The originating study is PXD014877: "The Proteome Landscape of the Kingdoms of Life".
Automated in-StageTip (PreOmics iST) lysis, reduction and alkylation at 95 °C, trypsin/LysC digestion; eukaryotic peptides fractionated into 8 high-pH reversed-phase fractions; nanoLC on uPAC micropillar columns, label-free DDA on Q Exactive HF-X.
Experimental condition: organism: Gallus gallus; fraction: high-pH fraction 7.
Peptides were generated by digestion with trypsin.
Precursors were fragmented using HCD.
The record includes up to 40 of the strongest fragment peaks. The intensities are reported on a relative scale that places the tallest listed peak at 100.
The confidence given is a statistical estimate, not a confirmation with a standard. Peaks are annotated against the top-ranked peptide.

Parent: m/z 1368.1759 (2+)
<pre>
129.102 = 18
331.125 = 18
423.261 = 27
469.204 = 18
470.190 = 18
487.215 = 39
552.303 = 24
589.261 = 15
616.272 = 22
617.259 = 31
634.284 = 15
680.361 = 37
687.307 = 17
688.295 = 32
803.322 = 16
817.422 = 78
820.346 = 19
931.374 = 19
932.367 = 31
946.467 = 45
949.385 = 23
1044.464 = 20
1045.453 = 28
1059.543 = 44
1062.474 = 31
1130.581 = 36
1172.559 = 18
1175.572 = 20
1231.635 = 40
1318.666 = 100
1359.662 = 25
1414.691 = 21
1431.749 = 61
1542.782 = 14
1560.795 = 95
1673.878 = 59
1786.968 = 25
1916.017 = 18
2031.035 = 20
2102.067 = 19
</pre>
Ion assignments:
- a2+, 129.102
- int(DNT), 331.125
- y3+, 423.261
- b5-H2O+, 469.204
- b5-NH3+, 470.190
- b5+, 487.215
- y4+, 552.303
- b6-H2O+, 616.272
- b6-NH3+, 617.259
- b6+, 634.284
- y5+, 680.361
- b7-H2O+, 687.307
- b7-NH3+, 688.295
- b8-NH3+, 803.322
- y6+, 817.422
- b8+, 820.346
- b9-H2O+, 931.374
- b9-NH3+, 932.367
- y7+, 946.467
- b9+, 949.385
- b10-H2O+, 1044.464
- b10-NH3+, 1045.453
- y8+, 1059.543
- b10+, 1062.474
- y9+, 1130.581
- y10+, 1231.635
- y11+, 1318.666
- precursor-NH3++, 1359.662
- y12+, 1431.749
- y13-H2O+, 1542.782
- y13+, 1560.795
- y14+, 1673.878
- y15+, 1786.968
- y16+, 1916.017
- y17+, 2031.035
- y18+, 2102.067
Match: GVDNTFADELIELSTALEHQEYIK - very strong
Molecular formula: C121H187N29O43
Bond coverage: 17 of 23
Observed mass: 2734.337 Da
Residues the ladder does not order: G1-T5, Y22-K24